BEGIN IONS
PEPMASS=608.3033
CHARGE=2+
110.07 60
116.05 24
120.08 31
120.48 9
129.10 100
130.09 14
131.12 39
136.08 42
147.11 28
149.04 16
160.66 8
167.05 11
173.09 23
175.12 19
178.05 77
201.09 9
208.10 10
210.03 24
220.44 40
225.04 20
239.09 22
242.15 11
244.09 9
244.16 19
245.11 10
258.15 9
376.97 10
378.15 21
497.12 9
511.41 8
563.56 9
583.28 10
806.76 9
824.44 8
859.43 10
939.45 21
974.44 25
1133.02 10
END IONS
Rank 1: LQDYLHDSPK
Probability: 0.99
Mods: none
Calculated mass: 1214.5932 Da
Intensity explained: 35%
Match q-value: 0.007
Peak identities:
m/z 110.07: imm H
m/z 129.10: y1-H2O
m/z 130.09: y1-NH3
m/z 136.08: imm Y
m/z 147.11: y1
m/z 242.15: b2
m/z 244.16: y2
m/z 583.28: y5
m/z 859.43: y7

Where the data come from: The sample was digested using trypsin. MS used: Orbitrap Fusion. The peak lists were processed by MaxQuant, which moves fragments of known charge to their 1+ m/z.